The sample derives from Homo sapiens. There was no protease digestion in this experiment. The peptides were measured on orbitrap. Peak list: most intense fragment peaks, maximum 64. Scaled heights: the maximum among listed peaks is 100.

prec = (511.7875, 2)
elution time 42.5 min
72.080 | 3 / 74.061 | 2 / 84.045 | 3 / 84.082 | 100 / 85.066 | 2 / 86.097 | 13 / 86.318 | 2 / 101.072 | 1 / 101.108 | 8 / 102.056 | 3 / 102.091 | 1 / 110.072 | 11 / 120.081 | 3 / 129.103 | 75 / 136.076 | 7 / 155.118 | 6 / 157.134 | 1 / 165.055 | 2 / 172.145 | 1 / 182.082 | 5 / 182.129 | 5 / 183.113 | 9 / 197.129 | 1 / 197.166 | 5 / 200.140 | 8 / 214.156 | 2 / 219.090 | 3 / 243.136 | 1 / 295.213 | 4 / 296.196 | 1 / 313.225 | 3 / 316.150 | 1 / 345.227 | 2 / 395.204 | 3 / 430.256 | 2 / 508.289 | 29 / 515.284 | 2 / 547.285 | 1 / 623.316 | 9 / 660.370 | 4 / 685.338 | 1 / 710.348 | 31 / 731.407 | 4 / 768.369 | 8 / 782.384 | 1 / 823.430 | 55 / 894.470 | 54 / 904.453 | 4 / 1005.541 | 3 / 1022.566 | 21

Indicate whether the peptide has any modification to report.
No, none to report.

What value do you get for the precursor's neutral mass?
1021.560 Da, i.e. (m/z − 1.00728) × 2.

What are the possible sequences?
KALSDLGRY (99%)

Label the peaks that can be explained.
182.082: y1; 395.204: y3; 508.289: y4; 623.316: y5; 710.348: y6; 823.430: y7; 894.470: y8; 200.140: b2; 313.225: b3; 515.284: b5; 182.129: b2-H2O; 183.113: b2-NH3; 295.213: b3-H2O; 296.196: b3-NH3; 101.108: a1; 172.145: a2; 1022.566: precursor; 316.150: int. LSD; 84.082: immonium K-NH3; 86.097: immonium L/I; 136.076: immonium Y

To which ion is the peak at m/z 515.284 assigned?
m/z 515.284, ion b5, the first 5 residues (KALSD), charge 1+.

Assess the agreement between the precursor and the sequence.
Since the calculated m/z is 511.7851, the error works out to +4.7 ppm.